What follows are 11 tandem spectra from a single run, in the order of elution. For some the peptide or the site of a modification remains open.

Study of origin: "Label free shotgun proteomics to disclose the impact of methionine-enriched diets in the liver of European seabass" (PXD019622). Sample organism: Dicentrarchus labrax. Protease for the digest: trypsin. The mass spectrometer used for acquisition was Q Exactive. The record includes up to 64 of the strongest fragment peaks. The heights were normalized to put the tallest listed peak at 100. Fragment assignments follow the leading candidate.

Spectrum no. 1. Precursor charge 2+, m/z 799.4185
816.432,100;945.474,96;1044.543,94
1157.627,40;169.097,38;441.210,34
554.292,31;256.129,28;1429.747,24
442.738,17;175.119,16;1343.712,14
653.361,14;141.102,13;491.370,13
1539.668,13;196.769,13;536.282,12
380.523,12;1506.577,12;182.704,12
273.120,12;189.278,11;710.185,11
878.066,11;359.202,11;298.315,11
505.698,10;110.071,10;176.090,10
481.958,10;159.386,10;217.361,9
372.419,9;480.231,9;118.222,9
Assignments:
  141.10 a_2
  169.10 b_2
  175.12 y_1
  256.13 b_3
  273.12 int. SGQ
  441.21 b_5
  536.28 b_6-H2O
  554.29 b_6
  653.36 b_7
  816.43 y_8
  945.47 y_9
  1044.54 y_10
  1157.63 y_11
  1429.75 y_14
Likeliest peptide: PASGQLVEGGVQAQTR
Certainty: probable, 90%
Close rivals: n/a
Calculated mass: 1596.8220 Da
Share of listed intensity explained: 69%

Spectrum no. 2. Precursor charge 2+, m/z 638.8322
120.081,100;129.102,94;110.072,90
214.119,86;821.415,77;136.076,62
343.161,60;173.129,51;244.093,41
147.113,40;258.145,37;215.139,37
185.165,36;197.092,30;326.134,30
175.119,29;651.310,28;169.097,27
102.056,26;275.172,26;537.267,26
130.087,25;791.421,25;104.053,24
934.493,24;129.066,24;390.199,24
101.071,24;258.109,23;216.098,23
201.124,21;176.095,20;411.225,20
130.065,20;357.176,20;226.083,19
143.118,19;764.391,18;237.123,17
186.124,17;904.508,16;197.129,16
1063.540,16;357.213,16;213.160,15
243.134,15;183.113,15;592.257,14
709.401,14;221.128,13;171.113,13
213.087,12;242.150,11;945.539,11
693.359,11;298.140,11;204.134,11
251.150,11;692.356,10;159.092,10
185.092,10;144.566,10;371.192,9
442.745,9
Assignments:
  101.07 imm Q
  102.06 imm E
  120.08 imm F
  129.10 y_1-H2O
  130.09 y_1-NH3
  147.11 y_1
  186.12 a_2
  197.09 b_2-NH3
  214.12 b_2
  258.15 y_2-NH3
  275.17 y_2
  326.13 b_3-NH3
  343.16 b_3
  357.18 int. NEL
  390.20 y_3
  537.27 y_4
  651.31 y_5
  764.39 y_6
  821.42 y_7
  934.49 y_8
  1063.54 y_9
Likeliest peptide: VNELGLNFN[+0.9840]QK
Certainty: secure, 98%
Close rivals: n/a
Calculated mass: 1275.6459 Da
Share of listed intensity explained: 48%

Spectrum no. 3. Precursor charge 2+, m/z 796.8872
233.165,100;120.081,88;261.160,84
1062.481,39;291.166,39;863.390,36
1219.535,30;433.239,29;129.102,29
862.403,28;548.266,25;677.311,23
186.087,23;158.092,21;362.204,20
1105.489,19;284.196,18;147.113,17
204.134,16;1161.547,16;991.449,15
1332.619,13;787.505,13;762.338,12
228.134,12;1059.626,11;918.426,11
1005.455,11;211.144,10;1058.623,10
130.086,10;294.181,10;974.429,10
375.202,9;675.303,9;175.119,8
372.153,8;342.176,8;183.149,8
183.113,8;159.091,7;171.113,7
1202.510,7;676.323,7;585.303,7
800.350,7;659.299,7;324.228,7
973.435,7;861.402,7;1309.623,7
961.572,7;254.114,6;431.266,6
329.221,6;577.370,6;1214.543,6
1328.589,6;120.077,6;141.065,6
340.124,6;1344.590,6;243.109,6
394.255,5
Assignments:
  120.08 imm F
  129.10 y_1-H2O
  130.09 y_1-NH3
  147.11 y_1
  159.09 imm W
  204.13 y_2
  228.13 int. IN
  233.17 a_2
  243.11 int. NQ
  261.16 b_2
  291.17 y_3
  342.18 int. INN
  362.20 y_4
  375.20 int. FIN
  433.24 y_5
  548.27 y_6
  585.30 b_5-NH3
  659.30 y_7-H2O
  677.31 y_7
  863.39 y_8
  973.44 y_9-H2O
  974.43 y_9-NH3
  991.45 y_9
  1105.49 y_10
  1202.51 y_11-NH3
  1214.54 b_10-NH3
  1219.54 y_11
  1332.62 y_12
Likeliest peptide: LFINNQWQ[+0.9840]DAASGK
Certainty: probable, 95%
Close rivals: n/a
Calculated mass: 1591.7631 Da
Share of listed intensity explained: 64%

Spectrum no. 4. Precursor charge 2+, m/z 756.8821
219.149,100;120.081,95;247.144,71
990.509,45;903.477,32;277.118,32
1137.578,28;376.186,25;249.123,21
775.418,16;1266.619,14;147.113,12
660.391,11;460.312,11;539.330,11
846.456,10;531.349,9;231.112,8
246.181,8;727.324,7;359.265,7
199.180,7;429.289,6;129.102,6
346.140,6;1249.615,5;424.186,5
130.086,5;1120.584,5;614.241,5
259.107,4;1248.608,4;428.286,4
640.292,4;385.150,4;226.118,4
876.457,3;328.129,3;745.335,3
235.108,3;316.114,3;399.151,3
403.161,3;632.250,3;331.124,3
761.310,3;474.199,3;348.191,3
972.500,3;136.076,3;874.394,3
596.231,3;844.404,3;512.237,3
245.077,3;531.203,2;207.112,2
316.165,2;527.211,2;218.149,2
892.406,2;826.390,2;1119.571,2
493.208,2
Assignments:
  120.08 imm F
  129.10 y_1-H2O
  130.09 y_1-NH3
  147.11 y_1
  207.11 int. FS-CO
  219.15 a_2
  235.11 int. FS
  245.08 int. DE
  246.18 y_2
  247.14 b_2
  249.12 int. FE-CO
  259.11 int. FE-H2O
  277.12 int. FE
  316.11 int. ADE
  331.12 int. SGAD
  348.19 a_3
  359.27 y_3
  376.19 b_3
  424.19 int. FEF
  460.31 y_4
  531.35 y_5
  660.39 y_6
  775.42 y_7
  846.46 y_8
  903.48 y_9
  972.50 y_10-H2O
  990.51 y_10
  1119.57 y_11-H2O
  1137.58 y_11
  1248.61 y_12-H2O
  1249.62 y_12-H2O isotope
  1266.62 y_12
Likeliest peptide: VFEFSGADEATLVK
Certainty: favoured, 75%
Close rivals: n/a

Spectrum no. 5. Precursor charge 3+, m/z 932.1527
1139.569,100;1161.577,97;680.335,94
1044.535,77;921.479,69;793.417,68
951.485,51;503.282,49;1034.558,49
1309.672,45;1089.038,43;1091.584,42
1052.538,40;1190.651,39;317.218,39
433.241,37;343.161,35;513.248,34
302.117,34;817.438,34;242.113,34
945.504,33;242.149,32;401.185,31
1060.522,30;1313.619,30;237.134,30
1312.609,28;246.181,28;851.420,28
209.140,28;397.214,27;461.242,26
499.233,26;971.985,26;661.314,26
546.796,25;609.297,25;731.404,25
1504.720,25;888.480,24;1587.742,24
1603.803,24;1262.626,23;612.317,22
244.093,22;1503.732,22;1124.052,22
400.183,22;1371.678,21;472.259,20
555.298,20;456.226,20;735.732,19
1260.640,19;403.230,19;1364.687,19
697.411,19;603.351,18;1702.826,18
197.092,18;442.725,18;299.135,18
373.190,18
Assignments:
  209.14 a_2
  237.13 b_2
  242.15 int. LQ
  244.09 int. DQ
  246.18 y_2
  317.22 y_3
  343.16 int. VDQ
  397.21 b_8^2
  461.24 b_9^2
  503.28 y_5
  609.30 b_6
  680.34 b_7
  793.42 b_8
  817.44 y_8
  921.48 b_9
  945.50 y_9
  1034.56 b_10
  1060.52 y_10
  1091.58 b_11
  1161.58 y_11
  1190.65 b_12
  1260.64 y_12
  1371.68 y_13-NH3
  1503.73 y_14
Likeliest peptide: HVTAAEALQLGVVDQVTDQNTVDAAVK selected as M+2
Certainty: secure, 98%
Close rivals: n/a
Calculated mass: 2791.4352 Da
Share of listed intensity explained: 45%

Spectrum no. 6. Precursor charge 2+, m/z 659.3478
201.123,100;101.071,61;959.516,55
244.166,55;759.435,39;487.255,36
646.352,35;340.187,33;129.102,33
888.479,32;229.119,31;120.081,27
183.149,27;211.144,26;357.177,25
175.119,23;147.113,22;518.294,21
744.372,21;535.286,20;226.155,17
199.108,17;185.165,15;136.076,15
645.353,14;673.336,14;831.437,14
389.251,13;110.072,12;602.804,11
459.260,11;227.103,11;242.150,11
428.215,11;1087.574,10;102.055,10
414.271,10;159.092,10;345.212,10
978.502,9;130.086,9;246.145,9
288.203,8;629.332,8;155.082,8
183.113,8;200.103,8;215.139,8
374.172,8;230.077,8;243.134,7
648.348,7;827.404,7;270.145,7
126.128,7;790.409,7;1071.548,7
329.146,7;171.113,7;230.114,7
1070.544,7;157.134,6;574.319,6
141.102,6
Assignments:
  101.07 imm Q
  102.06 imm E
  175.12 y_1
  201.12 a_2
  229.12 b_2
  288.20 y_2
  329.15 int. QAE
  357.18 b_3
  389.25 y_3
  428.22 b_4
  518.29 y_4
  535.29 y_9-H2O^2
  629.33 y_5-NH3
  646.35 y_5
  759.44 y_6
  888.48 y_7
  959.52 y_8
  1070.54 y_9-NH3
  1071.55 y_9-NH3 isotope
  1087.57 y_9
Likeliest peptide: DLQAELQETLR selected as M+2
Certainty: secure, 99%
Close rivals: n/a
Calculated mass: 1314.6779 Da
Share of listed intensity explained: 46%

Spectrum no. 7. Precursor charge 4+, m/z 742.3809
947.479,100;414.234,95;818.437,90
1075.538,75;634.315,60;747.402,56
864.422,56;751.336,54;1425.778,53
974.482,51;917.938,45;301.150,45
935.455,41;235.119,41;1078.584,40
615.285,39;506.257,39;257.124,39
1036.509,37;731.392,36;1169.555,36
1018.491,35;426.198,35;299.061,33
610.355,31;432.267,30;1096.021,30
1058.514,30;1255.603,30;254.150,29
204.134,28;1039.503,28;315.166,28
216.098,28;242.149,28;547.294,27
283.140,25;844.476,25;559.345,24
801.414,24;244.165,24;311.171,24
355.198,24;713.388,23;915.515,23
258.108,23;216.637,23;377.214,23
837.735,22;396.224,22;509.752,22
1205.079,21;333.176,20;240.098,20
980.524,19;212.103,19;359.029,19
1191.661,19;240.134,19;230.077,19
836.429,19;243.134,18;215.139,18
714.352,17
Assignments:
  204.13 y_2
  242.15 int. AIG
  283.14 b_3-H2O
  301.15 b_3
  311.17 int. PVN
  315.17 y_3-H2O
  333.18 y_3
  396.22 b_4-H2O
  414.23 b_4
  426.20 int. PVND
  559.35 y_5
  610.36 b_6
  713.39 y_13^2
  731.39 y_7
  844.48 y_8
  915.52 y_9
  935.46 b_17-NH3^2
  1078.58 y_10
  1169.56 y_21-NH3^2
  1191.66 y_11
  1425.78 y_13
Likeliest peptide: N[+0.9840]GKIPVNDEEQTNVPHIYAIGDILEGK selected as M+2
Certainty: probable, 90%
Close rivals: n/a
Calculated mass: 2963.4876 Da
Share of listed intensity explained: 32%

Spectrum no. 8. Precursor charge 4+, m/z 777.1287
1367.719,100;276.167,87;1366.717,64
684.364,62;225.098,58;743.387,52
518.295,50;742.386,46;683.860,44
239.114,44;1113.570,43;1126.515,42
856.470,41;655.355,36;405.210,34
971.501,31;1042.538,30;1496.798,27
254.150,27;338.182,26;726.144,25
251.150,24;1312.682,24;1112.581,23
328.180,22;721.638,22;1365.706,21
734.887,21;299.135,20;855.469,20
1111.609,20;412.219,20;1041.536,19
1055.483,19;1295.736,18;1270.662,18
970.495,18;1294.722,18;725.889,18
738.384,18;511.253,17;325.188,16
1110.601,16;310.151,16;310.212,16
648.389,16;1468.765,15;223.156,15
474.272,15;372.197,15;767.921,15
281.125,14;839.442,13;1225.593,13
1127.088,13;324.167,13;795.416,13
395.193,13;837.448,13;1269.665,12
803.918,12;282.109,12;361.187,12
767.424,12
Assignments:
  738.38 y_6
  837.45 y_7
  1126.52 y_9
  1225.59 y_10
Likeliest peptide: SASN[+0.9840]GIPYHGEVPISLGEAVC[+57.0215]EVANDYKK
Certainty: uncertain, 45%
Close rivals: SASNGIPYHGEVPISLGEAVC[+57.0215]EVANDYKK selected as M+1 [outside chance, 10%]
The extra dalton could be deamidation or an isotope peak.

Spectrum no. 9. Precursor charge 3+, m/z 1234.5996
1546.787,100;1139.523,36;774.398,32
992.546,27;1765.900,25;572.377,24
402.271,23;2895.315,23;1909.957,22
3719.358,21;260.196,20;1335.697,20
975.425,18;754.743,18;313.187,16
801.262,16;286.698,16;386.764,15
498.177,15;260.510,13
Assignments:
  260.20 y_2
  313.19 int. AGLA
  402.27 y_4
  572.38 y_6
  992.55 y_10
  1335.70 y_14
  1546.79 y_16
  2895.32 b_26
Likeliest peptide: QLEKDLC[+57.0215]ELTGYDNISFQPNSGAQGEYAGLAAIK selected as M+1
Certainty: uncertain, 60%
Close rivals: n/a

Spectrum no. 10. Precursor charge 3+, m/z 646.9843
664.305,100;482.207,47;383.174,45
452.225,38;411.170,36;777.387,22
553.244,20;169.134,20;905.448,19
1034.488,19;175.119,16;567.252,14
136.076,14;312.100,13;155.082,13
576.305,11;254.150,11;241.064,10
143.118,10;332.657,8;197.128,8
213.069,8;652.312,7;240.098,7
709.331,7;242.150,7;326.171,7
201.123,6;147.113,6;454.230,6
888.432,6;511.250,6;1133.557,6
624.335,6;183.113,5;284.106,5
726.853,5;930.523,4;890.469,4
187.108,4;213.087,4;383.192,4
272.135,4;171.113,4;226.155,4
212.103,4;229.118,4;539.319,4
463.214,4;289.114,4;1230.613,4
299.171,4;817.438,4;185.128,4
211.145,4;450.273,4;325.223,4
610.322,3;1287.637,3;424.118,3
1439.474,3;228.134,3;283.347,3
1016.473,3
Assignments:
  136.08 imm Y
  143.12 int. AV-CO
  155.08 int. GP
  169.13 int. PV-CO
  171.11 int. AV
  175.12 y_1
  197.13 int. PV
  201.12 int. VE-CO
  211.15 int. LP
  213.07 a_2
  213.09 int. PD
  228.13 int. AVG
  229.12 int. VE
  241.06 b_2
  242.15 int. QL
  254.15 int. VGP
  272.14 y_2-NH3
  284.11 a_3
  299.17 int. AAVG
  312.10 b_3
  326.17 int. PVE
  332.66 y_5^2
  383.17 a_4
  383.19 int. GPVE
  411.17 b_4
  452.23 y_3
  454.23 int. PVEQ
  482.21 b_5
  553.24 b_6
  567.25 y_4
  652.31 b_7
  664.31 y_5
  709.33 b_8
  777.39 y_6
  905.45 b_10
  1034.49 b_11
  1133.56 y_9
  1230.61 y_10
  1287.64 y_11
Likeliest peptide: C[+39.9949]PAVAAVGPVEQLPDYNR
Certainty: favoured, 75%
Close rivals: n/a

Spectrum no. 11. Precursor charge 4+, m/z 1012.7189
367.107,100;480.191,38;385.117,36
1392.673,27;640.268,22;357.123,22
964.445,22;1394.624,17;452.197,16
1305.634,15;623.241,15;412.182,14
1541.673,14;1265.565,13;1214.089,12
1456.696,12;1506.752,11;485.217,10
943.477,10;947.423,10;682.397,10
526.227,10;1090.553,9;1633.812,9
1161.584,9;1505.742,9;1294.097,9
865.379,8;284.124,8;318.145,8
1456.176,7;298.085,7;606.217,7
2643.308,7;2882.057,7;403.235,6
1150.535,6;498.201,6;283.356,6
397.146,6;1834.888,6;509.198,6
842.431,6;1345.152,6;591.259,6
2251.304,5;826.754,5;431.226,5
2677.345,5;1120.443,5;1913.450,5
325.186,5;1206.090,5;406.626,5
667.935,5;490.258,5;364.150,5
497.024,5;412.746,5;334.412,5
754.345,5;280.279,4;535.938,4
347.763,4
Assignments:
  284.12 int. PEG
  298.09 b_3
  318.15 int. PYG
  325.19 int. PQV
  357.12 a_4
  364.15 int. YAE
  367.11 b_4-H2O
  385.12 b_4
  412.18 int. PEGQ
  431.23 int. PYGL
  480.19 b_5-H2O
  485.22 int. PQVC[+57.0215]
  498.20 b_5
  526.23 int. PEGQN
  640.27 int. PEGQNN
  682.40 y_6
  842.43 y_7
  943.48 y_8
  1090.55 y_9
  1120.44 b_11-NH3
  1161.58 y_10
  1214.09 y_22^2
  1294.10 y_23^2
  1305.63 y_12
  1392.67 y_13
  1456.18 y_26^2
  1505.74 y_14
  1506.75 y_14 isotope
  1633.81 y_15
Likeliest peptide: C[+39.9949]PGSLPEGQNNPQVC[+57.0215]PYGLYAEQLSGSAFTC[+57.0215]PRPANK
Certainty: uncertain, 40%
Close rivals: n/a